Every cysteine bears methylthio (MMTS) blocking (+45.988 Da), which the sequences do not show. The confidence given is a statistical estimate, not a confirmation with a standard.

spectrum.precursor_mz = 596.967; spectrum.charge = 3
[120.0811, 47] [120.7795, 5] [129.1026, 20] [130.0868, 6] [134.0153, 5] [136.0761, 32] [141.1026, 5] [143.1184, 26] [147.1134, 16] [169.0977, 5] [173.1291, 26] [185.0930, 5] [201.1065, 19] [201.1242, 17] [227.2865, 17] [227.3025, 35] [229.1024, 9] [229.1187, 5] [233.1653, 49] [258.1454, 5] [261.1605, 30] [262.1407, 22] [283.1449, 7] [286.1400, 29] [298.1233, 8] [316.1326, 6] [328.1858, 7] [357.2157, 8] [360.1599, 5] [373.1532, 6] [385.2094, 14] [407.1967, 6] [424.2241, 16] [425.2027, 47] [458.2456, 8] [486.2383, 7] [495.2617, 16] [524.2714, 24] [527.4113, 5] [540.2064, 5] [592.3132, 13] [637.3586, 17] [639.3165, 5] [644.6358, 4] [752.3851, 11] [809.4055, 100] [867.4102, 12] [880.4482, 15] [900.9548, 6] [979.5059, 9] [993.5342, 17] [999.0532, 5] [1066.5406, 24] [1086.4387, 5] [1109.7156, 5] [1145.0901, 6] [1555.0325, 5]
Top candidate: LFYAPMSGIGDLVYDK 99%
Molecular formula: C84H125N17O24S
Explained intensity: 74%
Cleavages seen: 14 of 15
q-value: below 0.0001
Neutral mass: 1787.879 Da
Residues the ladder does not order: L1-F2
Identified fragments:
mz,ion
147.1134,y1
262.1407,y2
425.2027,y3
524.2714,y4
637.3586,y5
752.3851,y6
809.4055,y7
979.5059,y9
1066.5406,y10
261.1605,b2
424.2241,b3
495.2617,b4
592.3132,b5
867.4102,b8
129.1026,y1-H2O
130.0868,y1-NH3
407.1967,y3-H2O
233.1653,a2
141.1026,int. AP-CO
169.0977,int. AP
201.1065,int. PM-CO
201.1242,int. DL-CO
229.1024,int. PM
229.1187,int. DL
258.1454,int. SGI
286.1400,int. IGD
298.1233,int. PMS-H2O
316.1326,int. PMS
328.1858,int. DLV
373.1532,int. PMSG
385.2094,int. GDLV
486.2383,int. PMSGI
120.0811,imm(F)
136.0761,imm(Y)

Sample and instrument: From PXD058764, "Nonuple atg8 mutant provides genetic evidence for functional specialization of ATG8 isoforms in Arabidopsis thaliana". Material from Arabidopsis thaliana was analysed. Experimental condition: strain: Col-0; material: seedlings, 7-day-old; extract: streptavidin pull-down of biotinylated proteins, on-bead trypsin digest. The enzyme used for digestion was trypsin. Acquisition: HCD on Orbitrap Exploris 480.